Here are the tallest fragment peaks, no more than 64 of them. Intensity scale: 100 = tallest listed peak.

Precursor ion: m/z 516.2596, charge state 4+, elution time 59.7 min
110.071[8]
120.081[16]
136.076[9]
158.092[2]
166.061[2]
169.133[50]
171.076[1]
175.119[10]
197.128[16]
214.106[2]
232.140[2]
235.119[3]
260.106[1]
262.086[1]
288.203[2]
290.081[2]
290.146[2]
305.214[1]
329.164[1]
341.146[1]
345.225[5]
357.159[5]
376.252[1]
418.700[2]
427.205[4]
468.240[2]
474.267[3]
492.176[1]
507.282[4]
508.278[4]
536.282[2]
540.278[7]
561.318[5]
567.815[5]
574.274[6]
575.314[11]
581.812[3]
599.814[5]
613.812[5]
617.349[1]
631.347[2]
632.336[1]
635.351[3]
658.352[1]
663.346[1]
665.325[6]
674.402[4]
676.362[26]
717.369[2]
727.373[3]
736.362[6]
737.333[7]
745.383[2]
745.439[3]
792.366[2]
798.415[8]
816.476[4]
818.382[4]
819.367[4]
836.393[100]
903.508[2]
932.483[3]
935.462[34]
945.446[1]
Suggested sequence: (+304.21)-M(+15.99)IDRENFVYFHDR
Estimated confidence: probable, 90%
Other candidates: n/a
Elemental formula: C86[13C]7H137N23[15N]2O26S
Calculated monoisotopic mass: 2061.0063 Da
Error: +1.5 ppm
Explained intensity: 19%
Backbone bonds with an ion: 7 of 12
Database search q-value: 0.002
Observed mass: 2061.009 Da
Specificity: one end was not made by the enzyme
Order not shown by the fragments: M1-N6
Matched peaks: 110.071 (imm(H)), 120.081 (imm(F)), 136.076 (imm(Y)), 158.092 (y1-NH3), 175.119 (y1), 214.106 (y3^2), 290.146 (y2), 305.214 (whole tag), 427.205 (y3), 540.278 (b6^2), 574.274 (y4), 613.812 (b7^2), 663.346 (b8^2), 736.362 (b9-NH3^2), 737.333 (y5)

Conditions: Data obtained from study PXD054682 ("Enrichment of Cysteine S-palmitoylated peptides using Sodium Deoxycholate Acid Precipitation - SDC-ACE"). The study's record names Acyrthosiphon pisum and Mus musculus. The study introduces SDC-ACE, an enrichment method for S-palmitoylated peptides based on their co-precipitation with sodium deoxycholate under acidic conditions. It is applied to mouse brain, to six mouse tissues compared by TMTpro labelling, and to brains of diabetic db/db mice versus wild type. Sample details: material: tissue membrane protein fraction (pooled TMT mix of six tissues); tmt channels: kidney, heart, brain, liver, brown adipose tissue, white adipose tissue (2 replicates each), tissue mixture; extract: SDC-ACE enriched de-palmitoylated peptides; method: TMTpro labelling, high pH RP fractionation, Orbitrap Exploris 480, HCD; fraction: high pH fraction 05. Cleaved with trypsin. The peptide ions were fragmented by HCD.